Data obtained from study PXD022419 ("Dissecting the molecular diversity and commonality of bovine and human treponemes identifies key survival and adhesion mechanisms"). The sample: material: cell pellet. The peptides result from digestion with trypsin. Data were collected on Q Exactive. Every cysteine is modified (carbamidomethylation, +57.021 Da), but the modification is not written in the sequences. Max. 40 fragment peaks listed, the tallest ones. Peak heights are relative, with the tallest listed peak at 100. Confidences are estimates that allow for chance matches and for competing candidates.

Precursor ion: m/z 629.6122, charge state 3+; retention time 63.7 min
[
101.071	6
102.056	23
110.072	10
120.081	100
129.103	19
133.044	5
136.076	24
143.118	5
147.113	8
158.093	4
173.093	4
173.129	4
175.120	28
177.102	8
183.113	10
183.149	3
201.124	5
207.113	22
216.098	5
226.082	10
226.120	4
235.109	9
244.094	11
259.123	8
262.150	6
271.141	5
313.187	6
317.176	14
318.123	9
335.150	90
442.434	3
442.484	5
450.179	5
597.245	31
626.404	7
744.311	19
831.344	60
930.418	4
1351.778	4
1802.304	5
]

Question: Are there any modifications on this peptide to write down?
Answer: No, nothing to report.

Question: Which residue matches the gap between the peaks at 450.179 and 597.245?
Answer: The distance between the peaks is 147.066, which fits the residue mass of phenylalanine (F), 147.068.

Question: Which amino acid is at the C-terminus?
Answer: R, arginine.

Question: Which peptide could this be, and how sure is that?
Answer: VGNEWQNEVSFFDCR, 99%

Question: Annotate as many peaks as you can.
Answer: 101.071: immonium Q | 102.056: immonium E | 120.081: immonium F | 129.103: a(2) | 133.044: immonium C(cam) | 158.093: y(1)-NH3 | 175.120: y(1) | 207.113: int SF-CO | 216.098: int NE-CO | 226.082: int NE-H2O | 235.109: int SF | 244.094: int NE | 271.141: b(3) | 318.123: y(2)-NH3 | 335.150: y(2) | 450.179: y(3) | 597.245: y(4) | 744.311: y(5) | 831.344: y(6) | 930.418: y(7)

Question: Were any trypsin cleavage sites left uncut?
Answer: There are none.